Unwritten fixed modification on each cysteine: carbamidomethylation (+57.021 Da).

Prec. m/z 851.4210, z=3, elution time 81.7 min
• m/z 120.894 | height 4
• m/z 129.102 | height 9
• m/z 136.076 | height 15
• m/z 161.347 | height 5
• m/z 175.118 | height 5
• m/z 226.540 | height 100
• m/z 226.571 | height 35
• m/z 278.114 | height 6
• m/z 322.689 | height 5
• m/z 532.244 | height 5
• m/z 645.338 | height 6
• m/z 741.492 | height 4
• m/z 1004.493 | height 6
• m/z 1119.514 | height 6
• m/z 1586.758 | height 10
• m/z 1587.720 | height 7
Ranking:
1. YNSNLVFKPGEAIDMDLLNENR - 0.90
Mods: none
Chemical formula: C111H174N30O37S
Calculated monoisotopic mass: 2551.2377 Da
Mass error: +1.4 ppm
Share of listed intensity explained: 26%
Precursor neutral mass: 2551.241 Da
Fragment assignments:
m/z 136.076: Y immonium
m/z 175.118: y1
m/z 278.114: b2
m/z 532.244: y4
m/z 645.338: y5
m/z 1004.493: y8
m/z 1119.514: y9
m/z 1586.758: y14

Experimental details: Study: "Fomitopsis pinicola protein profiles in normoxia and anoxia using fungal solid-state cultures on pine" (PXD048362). The sample comes from Fomitopsis pinicola. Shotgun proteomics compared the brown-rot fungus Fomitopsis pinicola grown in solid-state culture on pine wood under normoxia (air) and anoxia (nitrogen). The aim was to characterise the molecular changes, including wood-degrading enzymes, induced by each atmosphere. Digestion of the proteins employed trypsin. Spectra were acquired on Orbitrap Exploris 480.